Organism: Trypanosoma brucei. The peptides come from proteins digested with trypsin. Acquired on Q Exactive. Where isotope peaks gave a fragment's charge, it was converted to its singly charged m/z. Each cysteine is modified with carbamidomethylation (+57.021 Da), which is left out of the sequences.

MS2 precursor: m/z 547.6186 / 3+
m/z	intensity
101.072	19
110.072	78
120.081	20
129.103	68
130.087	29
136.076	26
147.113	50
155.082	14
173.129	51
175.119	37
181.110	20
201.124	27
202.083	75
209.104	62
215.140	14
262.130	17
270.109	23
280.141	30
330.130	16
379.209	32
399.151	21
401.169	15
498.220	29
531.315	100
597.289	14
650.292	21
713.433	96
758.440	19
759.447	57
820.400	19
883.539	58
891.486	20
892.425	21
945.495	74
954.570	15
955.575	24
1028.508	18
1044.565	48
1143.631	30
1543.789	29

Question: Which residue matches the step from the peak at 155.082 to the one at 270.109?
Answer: For a gap of 115.027, the match is aspartate (D), with residue mass 115.027.

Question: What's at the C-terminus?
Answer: Lysine (K).

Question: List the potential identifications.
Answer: PGDEVVVGQCRPLSK
Confidence in the match: 99%
Could also be: none found

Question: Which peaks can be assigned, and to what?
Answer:
- imm. Q, 101.072
- y1-H2O+, 129.103
- y1-NH3+, 130.087
- y1+, 147.113
- b2+, 155.082
- b3+, 270.109
- b4+, 399.151
- GDEV internal, 401.169
- b5+, 498.220
- b6+, 597.289
- y8+, 945.495
- y9+, 1044.565
- y10+, 1143.631
- y14+, 1543.789

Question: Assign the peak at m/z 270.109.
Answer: The signal at m/z 270.109 is annotated b3+: the first 3 residues (PGD), charge 1+.